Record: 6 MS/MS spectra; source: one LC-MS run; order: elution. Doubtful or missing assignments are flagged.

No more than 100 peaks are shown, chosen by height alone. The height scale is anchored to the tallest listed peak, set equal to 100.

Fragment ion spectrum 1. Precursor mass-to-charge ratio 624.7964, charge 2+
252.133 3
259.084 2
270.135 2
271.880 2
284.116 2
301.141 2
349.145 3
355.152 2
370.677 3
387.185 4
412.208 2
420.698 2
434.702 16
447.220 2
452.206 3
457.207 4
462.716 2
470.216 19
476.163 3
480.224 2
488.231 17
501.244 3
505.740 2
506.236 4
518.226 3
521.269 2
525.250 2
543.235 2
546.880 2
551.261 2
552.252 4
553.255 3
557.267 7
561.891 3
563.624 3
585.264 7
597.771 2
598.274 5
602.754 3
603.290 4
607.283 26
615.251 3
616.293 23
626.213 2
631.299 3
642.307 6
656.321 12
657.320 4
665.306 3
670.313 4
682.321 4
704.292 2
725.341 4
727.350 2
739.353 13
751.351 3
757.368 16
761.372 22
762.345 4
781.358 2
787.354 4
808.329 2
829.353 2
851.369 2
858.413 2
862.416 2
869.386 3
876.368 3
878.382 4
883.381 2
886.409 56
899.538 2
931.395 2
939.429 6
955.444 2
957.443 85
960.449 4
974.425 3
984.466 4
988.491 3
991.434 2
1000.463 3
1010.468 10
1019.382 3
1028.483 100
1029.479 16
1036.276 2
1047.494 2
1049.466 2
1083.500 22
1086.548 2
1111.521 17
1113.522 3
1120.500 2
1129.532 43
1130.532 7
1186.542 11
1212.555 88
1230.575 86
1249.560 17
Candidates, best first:
* KEETPATEAATT - firm, 99%
PTMs: none | Calculated mass: 1247.5881 Da | Protein match: PH domain-containing protein (PDIGIT_LOCUS1095, A0A9W4U303)
Peak annotations:
370.677  b(7)-NH3++
387.185  b(3)
434.702  b(8)-H2O++
470.216  b(4)-H2O
488.231  b(4)
505.740  b(10)-H2O++
506.236  b(10)-NH3++
656.321  b(6)
657.320  b(6) M+1
739.353  b(7)-H2O
757.368  b(7)
761.372  y(8)
858.413  a(8)
862.416  y(9)
869.386  b(8)-NH3
886.409  b(8)
939.429  b(9)-H2O
957.443  b(9)
1010.468  b(10)-H2O
1028.483  b(10)
1029.479  b(10) M+1
1111.521  b(11)-H2O
1120.500  y(11)
1129.532  b(11)
1130.532  b(11) M+1

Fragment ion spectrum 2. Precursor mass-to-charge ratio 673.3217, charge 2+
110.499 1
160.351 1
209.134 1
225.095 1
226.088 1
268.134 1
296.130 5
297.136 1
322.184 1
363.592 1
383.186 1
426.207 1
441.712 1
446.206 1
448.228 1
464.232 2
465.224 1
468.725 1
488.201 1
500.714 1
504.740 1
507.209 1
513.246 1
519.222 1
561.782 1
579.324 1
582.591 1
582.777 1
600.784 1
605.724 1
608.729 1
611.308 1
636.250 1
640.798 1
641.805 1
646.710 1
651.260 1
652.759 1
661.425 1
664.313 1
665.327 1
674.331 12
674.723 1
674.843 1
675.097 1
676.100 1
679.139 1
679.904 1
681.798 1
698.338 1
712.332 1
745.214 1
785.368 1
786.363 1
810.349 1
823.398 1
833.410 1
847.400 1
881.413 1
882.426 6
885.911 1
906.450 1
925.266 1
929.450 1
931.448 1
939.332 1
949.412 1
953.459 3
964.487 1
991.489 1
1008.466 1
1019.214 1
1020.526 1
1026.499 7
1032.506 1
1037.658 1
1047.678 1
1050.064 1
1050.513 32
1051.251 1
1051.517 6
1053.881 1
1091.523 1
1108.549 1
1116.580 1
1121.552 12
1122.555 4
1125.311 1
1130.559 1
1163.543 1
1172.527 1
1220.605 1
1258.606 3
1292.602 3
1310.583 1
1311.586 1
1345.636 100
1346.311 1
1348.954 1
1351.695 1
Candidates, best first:
* SHAPAPSSVSSYR - good, 90%
PTMs: none | Calculated mass: 1344.6422 Da | Protein match: Translation initiation factor 5A-like N-terminal domain-containing protein (PDIGIT_LOCUS13997, A0A9W4UTE0)
Peak annotations:
225.095  b(2)
268.134  a(3)
296.130  b(3)
297.136  b(3) M+1
441.712  y(8)++
446.206  b(5)-H2O
468.725  y(9)-NH3++
504.740  b(11)++
611.308  y(5)
664.313  precursor-H2O++
698.338  y(6)
785.368  y(7)
882.426  y(8)
953.459  y(9)
1008.466  b(11)
1032.506  y(10)-H2O
1050.513  y(10)
1051.517  y(10) M+1
1121.552  y(11)
1122.555  y(11) M+1
1258.606  y(12)
1345.636  precursor

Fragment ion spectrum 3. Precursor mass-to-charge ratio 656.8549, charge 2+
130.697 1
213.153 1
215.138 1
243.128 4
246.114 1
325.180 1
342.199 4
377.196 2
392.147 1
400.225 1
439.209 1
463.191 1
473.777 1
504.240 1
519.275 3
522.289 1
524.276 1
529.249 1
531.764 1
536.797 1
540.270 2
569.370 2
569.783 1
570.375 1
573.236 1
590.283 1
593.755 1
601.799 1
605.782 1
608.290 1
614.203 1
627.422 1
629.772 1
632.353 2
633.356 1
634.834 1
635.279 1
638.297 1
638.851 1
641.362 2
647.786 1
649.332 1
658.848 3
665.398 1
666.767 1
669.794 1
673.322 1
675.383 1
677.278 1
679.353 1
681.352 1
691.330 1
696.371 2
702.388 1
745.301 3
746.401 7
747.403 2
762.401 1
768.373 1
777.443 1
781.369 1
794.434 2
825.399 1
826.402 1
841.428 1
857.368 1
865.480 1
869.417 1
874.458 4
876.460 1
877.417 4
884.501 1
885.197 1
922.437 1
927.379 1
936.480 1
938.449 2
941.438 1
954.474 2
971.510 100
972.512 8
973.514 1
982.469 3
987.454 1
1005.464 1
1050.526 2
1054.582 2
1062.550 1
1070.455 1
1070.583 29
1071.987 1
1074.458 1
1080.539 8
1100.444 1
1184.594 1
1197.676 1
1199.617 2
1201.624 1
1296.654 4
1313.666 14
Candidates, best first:
* IEVPQNLAATEK - firm, 99%
PTMs: none | Calculated mass: 1311.7034 Da | Protein match: PPM-type phosphatase domain-containing protein (PDIGIT_LOCUS11490, A0A9W4XXS0)
Peak annotations:
215.138  a(2)
243.128  b(2)
342.199  b(3)
377.196  y(3)
519.275  y(5)
524.276  int(PQNLA)
632.353  y(6)
633.356  y(6) M+1
681.352  b(6)
746.401  y(7)
747.403  y(7) M+1
794.434  b(7)
865.480  b(8)
874.458  y(8)
954.474  y(9)-NH3
971.510  y(9)
972.512  y(9) M+1
973.514  y(9) M+2
1070.583  y(10)
1199.617  y(11)

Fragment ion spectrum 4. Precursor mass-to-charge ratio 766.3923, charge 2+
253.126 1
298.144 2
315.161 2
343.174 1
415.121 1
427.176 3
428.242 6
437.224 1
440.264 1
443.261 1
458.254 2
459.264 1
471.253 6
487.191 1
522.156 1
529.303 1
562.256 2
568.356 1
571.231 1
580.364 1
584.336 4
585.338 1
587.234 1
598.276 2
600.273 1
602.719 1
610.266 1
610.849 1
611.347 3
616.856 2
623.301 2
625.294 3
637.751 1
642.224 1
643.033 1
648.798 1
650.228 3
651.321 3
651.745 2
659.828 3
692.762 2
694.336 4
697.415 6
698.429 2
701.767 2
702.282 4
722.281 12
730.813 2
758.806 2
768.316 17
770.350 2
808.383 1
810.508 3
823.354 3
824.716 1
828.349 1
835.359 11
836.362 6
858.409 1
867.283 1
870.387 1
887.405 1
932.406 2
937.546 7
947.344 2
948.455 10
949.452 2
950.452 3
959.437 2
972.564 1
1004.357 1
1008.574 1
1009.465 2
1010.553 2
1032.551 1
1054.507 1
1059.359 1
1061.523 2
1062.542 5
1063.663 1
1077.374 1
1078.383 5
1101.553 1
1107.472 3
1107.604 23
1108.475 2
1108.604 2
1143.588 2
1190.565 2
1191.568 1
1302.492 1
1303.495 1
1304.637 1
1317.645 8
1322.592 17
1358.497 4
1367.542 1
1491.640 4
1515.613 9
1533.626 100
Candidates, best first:
* TLQQIIIC(+57.02)DGTNR - firm, 99%
PTMs: carbamidomethylation on C8 | Calculated mass: 1530.7824 Da | Protein match: Beta-hexosaminidase (PDIGIT_LOCUS11909, A0A9W4UMM9)
Peak annotations:
443.261  a(4)
471.253  b(4)
562.256  y(5)
584.336  b(5)
585.338  b(5) M+1
697.415  b(6)
722.281  y(6)
810.508  b(7)
835.359  y(7)
836.362  y(7) M+1
948.455  y(8)
949.452  y(8) M+1
1061.523  y(9)
1317.645  y(11)

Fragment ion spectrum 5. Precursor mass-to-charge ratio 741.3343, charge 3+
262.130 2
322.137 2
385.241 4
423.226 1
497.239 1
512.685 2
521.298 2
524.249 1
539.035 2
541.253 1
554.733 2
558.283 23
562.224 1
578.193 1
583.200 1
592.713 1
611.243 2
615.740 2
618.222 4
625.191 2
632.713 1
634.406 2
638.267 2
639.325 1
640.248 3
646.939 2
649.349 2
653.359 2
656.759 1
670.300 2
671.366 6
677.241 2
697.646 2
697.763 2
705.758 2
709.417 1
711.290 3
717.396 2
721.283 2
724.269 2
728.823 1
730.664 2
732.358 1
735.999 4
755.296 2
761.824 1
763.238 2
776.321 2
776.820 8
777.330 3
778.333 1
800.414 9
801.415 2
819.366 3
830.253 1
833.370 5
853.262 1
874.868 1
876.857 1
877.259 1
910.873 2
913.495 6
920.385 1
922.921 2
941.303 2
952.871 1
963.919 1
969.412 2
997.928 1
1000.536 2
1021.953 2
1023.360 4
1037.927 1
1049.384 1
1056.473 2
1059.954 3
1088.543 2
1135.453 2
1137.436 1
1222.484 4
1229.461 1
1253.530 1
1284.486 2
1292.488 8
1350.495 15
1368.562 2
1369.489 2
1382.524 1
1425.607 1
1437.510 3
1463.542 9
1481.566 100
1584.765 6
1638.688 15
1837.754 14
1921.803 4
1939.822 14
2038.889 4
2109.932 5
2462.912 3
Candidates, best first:
* IAVTAEPGDDLSSLEIPAENK with an iron(III) ion in place of three protons (+52.911 Da) (unlocalised) - tentative, 40%
Peak annotations:
385.241  b(4)
541.253  y(5)-NH3
558.283  y(5)
646.939  y(18)+++
653.359  y(6)-H2O
671.366  y(6)
800.414  y(7)
801.415  y(7) M+1
874.868  y(16)-H2O++
910.873  y(17)-NH3++
913.495  y(8)
1000.536  y(9)
1135.453  b(11)
1222.484  b(12)
1584.765  y(15)
1837.754  y(17)
1921.803  y(18)-NH3

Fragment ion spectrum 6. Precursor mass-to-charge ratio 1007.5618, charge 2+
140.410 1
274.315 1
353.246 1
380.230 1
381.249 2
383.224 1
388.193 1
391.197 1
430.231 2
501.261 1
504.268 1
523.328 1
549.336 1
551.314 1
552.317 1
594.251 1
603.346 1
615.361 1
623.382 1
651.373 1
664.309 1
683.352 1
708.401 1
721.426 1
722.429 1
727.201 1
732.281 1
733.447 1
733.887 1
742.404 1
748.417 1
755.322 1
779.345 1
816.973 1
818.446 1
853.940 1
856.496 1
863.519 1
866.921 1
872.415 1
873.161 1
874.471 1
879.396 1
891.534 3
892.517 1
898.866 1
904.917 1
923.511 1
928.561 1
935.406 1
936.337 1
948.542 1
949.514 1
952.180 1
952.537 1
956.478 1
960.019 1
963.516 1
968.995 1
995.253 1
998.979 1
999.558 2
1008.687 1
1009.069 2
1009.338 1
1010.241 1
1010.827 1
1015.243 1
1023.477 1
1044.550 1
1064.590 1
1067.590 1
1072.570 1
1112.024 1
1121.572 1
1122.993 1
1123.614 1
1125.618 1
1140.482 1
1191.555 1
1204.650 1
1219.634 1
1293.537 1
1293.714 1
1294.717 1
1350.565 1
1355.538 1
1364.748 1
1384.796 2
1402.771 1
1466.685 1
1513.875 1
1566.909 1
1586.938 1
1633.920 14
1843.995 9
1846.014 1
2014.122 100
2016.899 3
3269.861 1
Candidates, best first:
* VAPIPATAGLGNPIQLAPGEK - good, 90%
PTMs: none | Calculated mass: 2013.1259 Da | Protein match: AMP-activated protein kinase glycogen-binding domain-containing protein (PDIGIT_LOCUS15635, A0A9W4USU9)
Peak annotations:
381.249  b(4)
430.231  y(4)
501.261  y(5)
523.328  int(PIQLA)
549.336  b(6)
721.426  b(8)
722.429  b(8) M+1
742.404  y(7)
891.534  b(10)
948.542  b(11)
949.514  y(20)-NH3++
952.537  y(9)
1123.614  y(11)
1293.714  y(13)
1294.717  y(13) M+1
1364.748  y(14)
1513.875  b(16)
1566.909  b(17)-H2O
1633.920  y(17)
1843.995  y(19)

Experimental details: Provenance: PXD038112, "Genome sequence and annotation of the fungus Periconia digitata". Organism: Periconia digitata. Experimental condition: strain: Y3 (CNCM I-4278); material: mycelium. The enzyme used for digestion was trypsin. Acquired on timsTOF Pro.